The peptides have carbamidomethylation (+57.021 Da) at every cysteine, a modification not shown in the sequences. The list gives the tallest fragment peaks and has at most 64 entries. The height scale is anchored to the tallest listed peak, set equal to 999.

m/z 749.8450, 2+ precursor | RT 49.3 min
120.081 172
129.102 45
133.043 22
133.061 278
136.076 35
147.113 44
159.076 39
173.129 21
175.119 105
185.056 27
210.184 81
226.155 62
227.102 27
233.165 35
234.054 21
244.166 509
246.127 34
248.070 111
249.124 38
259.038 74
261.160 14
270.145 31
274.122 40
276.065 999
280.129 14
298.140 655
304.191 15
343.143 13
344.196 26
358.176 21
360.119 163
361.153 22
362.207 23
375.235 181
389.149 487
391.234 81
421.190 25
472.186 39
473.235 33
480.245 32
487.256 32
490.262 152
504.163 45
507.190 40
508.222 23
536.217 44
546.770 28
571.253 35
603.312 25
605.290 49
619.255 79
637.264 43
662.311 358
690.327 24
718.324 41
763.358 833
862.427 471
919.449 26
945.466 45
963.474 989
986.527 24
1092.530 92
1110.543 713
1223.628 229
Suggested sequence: DCLFTVTGDDSLR
P(correct): 0.99
Modified residues: only the fixed ones | Share of listed intensity explained: 72% | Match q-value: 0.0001 | Protein: 3-phosphoshikimate 1-carboxyvinyltransferase (aroA, Q59975) | Measured neutral mass: 1497.675 Da
Identified fragments:
- 120.081: immonium F
- 133.043: immonium C(cam)
- 159.076: internal TG
- 175.119: y1+
- 233.165: internal LF-CO
- 246.127: internal CL-CO
- 248.070: a2+
- 249.124: internal FT
- 261.160: internal LF
- 274.122: internal CL
- 276.065: b2+
- 344.196: internal LFT-H2O
- 361.153: a3+
- 362.207: internal LFT
- 375.235: y3+
- 389.149: b3+
- 421.190: internal CLF
- 473.235: y4-NH3+
- 490.262: y4+
- 508.222: a4+
- 536.217: b4+
- 546.770: y10-H2O++
- 603.312: y11-H2O++
- 605.290: y5+
- 619.255: b5-H2O+
- 637.264: b5+
- 662.311: y6+
- 718.324: b6-H2O+
- 763.358: y7+
- 862.427: y8+
- 945.466: y9-H2O+
- 963.474: y9+
- 1092.530: y10-H2O+
- 1110.543: y10+
- 1223.628: y11+

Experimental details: The specimen is from Synechocystis sp. PCC 6803 substr. GT-I. The sample: strain: PCC 6803 substrain GT-I; material: cells; medium: BG-11; setting: turbidostat photobioreactor, artificial day-night light regime, 7% CO2. Enzymatic digestion was performed using trypsin. Instrument and fragmentation method: Q Exactive HF, HCD.